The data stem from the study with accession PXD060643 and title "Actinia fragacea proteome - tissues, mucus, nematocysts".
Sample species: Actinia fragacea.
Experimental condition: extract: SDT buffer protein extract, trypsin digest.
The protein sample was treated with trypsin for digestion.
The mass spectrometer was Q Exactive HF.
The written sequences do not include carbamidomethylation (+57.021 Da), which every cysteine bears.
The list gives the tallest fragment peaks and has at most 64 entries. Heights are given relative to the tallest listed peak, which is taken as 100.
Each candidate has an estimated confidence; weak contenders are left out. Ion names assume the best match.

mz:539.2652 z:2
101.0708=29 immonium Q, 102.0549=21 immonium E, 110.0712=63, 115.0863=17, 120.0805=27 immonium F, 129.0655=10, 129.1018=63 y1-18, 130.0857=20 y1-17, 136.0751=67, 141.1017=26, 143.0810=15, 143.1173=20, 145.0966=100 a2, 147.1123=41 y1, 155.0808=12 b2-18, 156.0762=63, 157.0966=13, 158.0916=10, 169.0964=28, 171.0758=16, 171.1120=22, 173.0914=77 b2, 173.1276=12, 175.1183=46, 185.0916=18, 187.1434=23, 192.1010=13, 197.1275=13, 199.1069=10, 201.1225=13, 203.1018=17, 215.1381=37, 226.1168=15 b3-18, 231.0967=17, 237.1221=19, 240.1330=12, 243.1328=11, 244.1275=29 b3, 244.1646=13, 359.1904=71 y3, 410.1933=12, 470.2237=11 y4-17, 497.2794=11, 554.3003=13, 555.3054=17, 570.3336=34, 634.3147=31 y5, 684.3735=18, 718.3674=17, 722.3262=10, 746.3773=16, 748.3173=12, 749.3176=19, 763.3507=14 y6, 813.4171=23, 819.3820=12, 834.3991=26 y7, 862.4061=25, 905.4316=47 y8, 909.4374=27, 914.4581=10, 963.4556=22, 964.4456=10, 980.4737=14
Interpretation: TAAAEFQPDK
Est. probability: 0.99
Modifications: none; Chemical formula: C47H72N12O17; Calculated mass: 1076.5138 Da; Share of listed intensity explained: 40%; Cleavages seen: 6 of 9; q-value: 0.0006; Measured neutral mass: 1076.516 Da